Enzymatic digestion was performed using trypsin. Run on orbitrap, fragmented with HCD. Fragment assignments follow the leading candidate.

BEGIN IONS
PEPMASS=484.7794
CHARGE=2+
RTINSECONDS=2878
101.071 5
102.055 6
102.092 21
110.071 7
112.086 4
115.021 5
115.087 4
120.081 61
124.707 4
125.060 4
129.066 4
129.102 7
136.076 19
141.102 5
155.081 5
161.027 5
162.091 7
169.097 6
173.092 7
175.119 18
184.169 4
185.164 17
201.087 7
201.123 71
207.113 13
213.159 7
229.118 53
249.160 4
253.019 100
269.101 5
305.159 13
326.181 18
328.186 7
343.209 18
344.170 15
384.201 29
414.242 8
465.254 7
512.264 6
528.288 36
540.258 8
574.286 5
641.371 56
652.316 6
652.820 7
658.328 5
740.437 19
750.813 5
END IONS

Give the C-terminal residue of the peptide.
R = arginine.

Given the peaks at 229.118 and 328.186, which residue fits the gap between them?
Gap 99.068: valine (V), residue mass 99.068.

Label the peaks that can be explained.
  112.086 Imm-R-NH3
  141.102 internal AP-CO
  169.097 internal AP
  175.119 y1
  185.164 internal LV-CO
  201.123 a2
  213.159 internal LV
  229.118 b2
  326.181 y3-NH3
  328.186 b3
  343.209 y3
  414.242 y4
  528.288 y5
  641.371 y6
  740.437 y7

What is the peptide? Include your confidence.
DLVINAPAR
Probability correct: 0.99

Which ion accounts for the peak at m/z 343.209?
mz=343.209; ion=y3; description=the last 3 residues (PAR), charge 1+

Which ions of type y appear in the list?
y1, y3, y4, y5, y6 and y7.